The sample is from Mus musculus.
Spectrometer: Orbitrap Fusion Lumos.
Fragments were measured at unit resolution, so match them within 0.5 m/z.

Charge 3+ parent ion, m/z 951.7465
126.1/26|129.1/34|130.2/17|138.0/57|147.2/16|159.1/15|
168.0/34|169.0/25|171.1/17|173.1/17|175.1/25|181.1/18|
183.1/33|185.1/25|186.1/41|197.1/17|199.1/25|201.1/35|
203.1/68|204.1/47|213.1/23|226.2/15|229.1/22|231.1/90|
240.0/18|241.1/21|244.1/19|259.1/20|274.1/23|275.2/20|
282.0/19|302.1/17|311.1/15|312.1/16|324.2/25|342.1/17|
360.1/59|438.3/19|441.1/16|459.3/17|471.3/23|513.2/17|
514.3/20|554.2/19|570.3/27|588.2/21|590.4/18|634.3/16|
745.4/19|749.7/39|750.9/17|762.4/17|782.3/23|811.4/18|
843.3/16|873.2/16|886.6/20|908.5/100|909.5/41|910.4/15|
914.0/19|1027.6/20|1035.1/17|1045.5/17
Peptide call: none found
Measured neutral mass: 2852.218 Da